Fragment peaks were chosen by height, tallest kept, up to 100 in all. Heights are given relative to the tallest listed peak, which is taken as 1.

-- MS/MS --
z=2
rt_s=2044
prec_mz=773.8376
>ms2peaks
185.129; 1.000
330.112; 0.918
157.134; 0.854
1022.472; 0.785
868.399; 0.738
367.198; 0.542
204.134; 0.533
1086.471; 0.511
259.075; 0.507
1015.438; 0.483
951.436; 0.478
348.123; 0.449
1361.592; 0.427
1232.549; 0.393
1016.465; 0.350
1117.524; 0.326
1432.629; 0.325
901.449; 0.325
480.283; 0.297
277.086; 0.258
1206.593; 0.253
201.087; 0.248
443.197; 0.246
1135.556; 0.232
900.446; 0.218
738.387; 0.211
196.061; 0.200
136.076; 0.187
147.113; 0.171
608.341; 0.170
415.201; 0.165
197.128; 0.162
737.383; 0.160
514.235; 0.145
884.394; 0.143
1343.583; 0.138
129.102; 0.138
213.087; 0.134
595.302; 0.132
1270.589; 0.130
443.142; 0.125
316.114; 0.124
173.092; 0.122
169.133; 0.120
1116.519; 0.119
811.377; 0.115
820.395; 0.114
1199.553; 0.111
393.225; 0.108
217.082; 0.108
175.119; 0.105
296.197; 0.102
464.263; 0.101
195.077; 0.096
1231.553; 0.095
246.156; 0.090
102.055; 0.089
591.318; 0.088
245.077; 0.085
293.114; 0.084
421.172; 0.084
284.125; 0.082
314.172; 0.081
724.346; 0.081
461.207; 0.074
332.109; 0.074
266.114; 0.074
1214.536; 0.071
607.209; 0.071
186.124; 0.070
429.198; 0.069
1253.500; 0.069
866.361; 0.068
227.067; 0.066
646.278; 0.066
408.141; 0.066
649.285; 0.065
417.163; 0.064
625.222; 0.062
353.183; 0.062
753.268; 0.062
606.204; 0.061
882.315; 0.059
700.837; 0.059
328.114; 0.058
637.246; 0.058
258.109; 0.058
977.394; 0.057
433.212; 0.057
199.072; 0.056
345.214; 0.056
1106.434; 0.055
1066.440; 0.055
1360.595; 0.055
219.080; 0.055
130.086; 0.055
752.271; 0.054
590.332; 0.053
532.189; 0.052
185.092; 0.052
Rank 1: EM[Oxidation]ALAM[Oxidation]GSEMAFAR
Probability correct: 99%
PTMs: oxidation on M2 and oxidation on M6 | Molecular formula: C63H103N17O22S3 | Calculated mass: 1545.6626 Da | Cleavages seen: 12 of 13 | Observed mass: 1545.661 Da | Order not shown by the fragments: E1-M2
Fragment annotation: {"a1": 102.055, "y1": 175.119, "b2-CH4SO": 213.087, "y2": 246.156, "b2-H2O": 259.075, "b2": 277.086, "b3-CH4SO": 284.125, "b3-H2O": 330.112, "b3": 348.123, "y3": 393.225, "a4": 433.212, "b4-H2O": 443.197, "b4": 461.207, "y4": 464.263, "b5-H2O": 514.235, "y5": 595.302, "y6": 724.346, "y7": 811.377, "y8": 868.399, "y9-CH4SO": 951.436, "y9": 1015.438, "y10-CH4SO": 1022.472, "y10": 1086.471, "y11-CH4SO": 1135.556, "y11": 1199.553, "y12-CH4SO": 1206.593, "y12": 1270.589}
Further peaks fit a co-eluting peptide: IAEDTDYEQLYGK, 2+, precursor 772.86. Ions: y1 147.113, b2 185.129, y2 204.134, b3 314.172, y3 367.198, b4 429.198, y4 480.283, y5 608.341, y6 737.383, y7 900.446, y9 1116.519, y10 1231.553, y11 1360.595

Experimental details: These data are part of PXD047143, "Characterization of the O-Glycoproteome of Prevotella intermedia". This sample is of Prevotella intermedia ATCC 25611 = DSM 20706 origin. The sample: strain: ATCC 25611. Peptides were produced with trypsin as the protease. MS/MS acquired on Orbitrap Fusion Lumos.